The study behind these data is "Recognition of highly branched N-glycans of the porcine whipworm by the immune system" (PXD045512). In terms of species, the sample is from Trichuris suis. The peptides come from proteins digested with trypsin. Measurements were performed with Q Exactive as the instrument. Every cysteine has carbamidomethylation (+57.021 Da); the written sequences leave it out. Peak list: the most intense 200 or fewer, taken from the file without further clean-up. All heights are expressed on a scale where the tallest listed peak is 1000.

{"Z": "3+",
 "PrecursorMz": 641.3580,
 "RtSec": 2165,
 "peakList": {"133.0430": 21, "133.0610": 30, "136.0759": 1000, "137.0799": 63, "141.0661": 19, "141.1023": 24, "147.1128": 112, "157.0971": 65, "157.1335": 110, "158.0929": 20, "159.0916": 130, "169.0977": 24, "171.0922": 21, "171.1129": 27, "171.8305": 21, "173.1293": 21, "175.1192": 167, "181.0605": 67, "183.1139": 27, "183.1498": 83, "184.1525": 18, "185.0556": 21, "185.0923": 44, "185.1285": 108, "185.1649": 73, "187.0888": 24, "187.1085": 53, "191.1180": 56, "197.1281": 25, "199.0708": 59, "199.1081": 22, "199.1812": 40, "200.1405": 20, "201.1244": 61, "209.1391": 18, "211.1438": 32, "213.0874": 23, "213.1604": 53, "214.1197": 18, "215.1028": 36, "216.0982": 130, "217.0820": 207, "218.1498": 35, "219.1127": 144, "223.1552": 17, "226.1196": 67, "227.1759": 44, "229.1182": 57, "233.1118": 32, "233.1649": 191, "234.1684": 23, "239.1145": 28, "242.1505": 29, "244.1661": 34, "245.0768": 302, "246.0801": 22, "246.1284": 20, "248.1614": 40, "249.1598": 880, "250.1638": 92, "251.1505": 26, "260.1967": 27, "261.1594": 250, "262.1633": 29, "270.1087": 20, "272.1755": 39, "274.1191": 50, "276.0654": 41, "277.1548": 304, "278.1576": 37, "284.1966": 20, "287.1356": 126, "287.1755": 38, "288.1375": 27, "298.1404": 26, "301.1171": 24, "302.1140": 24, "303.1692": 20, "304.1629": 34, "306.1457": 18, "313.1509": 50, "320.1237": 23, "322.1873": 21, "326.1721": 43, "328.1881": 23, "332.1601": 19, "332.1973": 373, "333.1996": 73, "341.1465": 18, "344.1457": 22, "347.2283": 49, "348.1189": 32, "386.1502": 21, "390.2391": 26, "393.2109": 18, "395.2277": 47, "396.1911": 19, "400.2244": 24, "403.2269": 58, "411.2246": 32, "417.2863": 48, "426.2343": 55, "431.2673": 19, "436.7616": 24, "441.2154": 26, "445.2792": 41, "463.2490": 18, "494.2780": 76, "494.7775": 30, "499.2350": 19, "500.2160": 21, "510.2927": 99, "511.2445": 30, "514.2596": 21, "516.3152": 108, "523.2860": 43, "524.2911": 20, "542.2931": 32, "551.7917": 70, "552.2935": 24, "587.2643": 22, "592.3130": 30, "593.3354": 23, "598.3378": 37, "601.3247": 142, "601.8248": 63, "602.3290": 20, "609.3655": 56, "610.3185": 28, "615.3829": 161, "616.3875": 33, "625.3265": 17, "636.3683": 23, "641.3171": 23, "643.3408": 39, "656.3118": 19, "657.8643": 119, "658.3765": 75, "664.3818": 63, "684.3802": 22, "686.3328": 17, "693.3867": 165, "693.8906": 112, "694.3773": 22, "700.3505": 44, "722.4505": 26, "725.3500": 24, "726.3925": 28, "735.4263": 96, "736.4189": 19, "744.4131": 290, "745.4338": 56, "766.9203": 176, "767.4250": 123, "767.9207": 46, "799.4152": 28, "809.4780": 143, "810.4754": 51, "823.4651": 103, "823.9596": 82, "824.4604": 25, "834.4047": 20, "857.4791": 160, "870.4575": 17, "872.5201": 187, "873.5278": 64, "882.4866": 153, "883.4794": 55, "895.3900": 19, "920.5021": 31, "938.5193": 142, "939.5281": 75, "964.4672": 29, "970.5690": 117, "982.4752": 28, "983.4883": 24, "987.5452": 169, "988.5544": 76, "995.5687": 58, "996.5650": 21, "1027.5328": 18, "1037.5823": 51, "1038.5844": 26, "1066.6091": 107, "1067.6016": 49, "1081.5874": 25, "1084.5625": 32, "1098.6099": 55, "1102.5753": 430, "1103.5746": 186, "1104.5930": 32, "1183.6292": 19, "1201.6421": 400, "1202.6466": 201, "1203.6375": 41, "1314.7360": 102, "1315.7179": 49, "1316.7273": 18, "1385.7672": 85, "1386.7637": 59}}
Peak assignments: 175.1192 (y1), 304.1629 (y2), 403.2269 (y3), 516.3152 (y4), 615.3829 (y5), 872.5201 (y7), 436.7616 (y7²⁺), 987.5452 (y8), 494.2780 (y8²⁺), 1102.5753 (y9), 551.7917 (y9²⁺), 1201.6421 (y10), 601.3247 (y10²⁺), 1314.7360 (y11), 657.8643 (y11²⁺), 1385.7672 (y12), 693.3867 (y12²⁺), 766.9203 (y13²⁺), 823.4651 (y14²⁺), 277.1548 (b2), 390.2391 (b3), 158.0929 (y1-NH3), 287.1356 (y2-NH3), 1084.5625 (y9-H2O), 1183.6292 (y10-H2O), 684.3802 (y12-H2O²⁺), 249.1598 (a2), 157.1335 (internal-AI-CO), 185.1285 (internal-AI), 185.1649 (internal-IV-CO), 187.1085 (internal-VD-CO), 191.1180 (internal-FA-CO), 199.1812 (internal-II-CO), 201.1244 (internal-EV-CO), 213.1604 (internal-IV), 215.1028 (internal-VD), 219.1127 (internal-FA), 227.1759 (internal-II), 229.1182 (internal-EV), 233.1649 (internal-IF-CO), 261.1594 (internal-IF), 284.1966 (internal-AIV), 328.1881 (internal-IVD), 332.1973 (internal-IFA), 431.2673 (internal-FAIV), 445.2792 (internal-IIFA), 136.0759 (immonium Y), 137.0799 (immonium Y 13C), 234.1684 (internal-IF-CO 13C), 250.1638 (a2 13C), 262.1633 (internal-IF 13C), 278.1576 (b2 13C), 288.1375 (y2-NH3 13C), 333.1996 (internal-IFA 13C), 494.7775 (y8²⁺ 13C), 552.2935 (y9²⁺ 13C), 601.8248 (y10²⁺ 13C), 602.3290 (y10²⁺ 13C2), 616.3875 (y5 13C), 693.8906 (y12²⁺ 13C), 767.4250 (y13²⁺ 13C), 767.9207 (y13²⁺ 13C2), 823.9596 (y14²⁺ 13C), 824.4604 (y14²⁺ 13C2), 873.5278 (y7 13C), 988.5544 (y8 13C), 1103.5746 (y9 13C), 1202.6466 (y10 13C), 1386.7637 (y12 13C)
Assignment: YIIFAIVDDKEVIVER
Est. probability: 0.99
Other candidates: none found
Calculated monoisotopic mass: 1921.0561 Da | Error: -2.0 ppm | Bond coverage: 13 of 15 | Protein: ADF-H domain-containing protein (M513_13705, A0A085LKC4) | Position in protein: 97-112 | Organism: Trichuris suis | Precursor neutral mass: 1921.052 Da | Residues whose order the peaks leave open: Y1-I2, K10-E11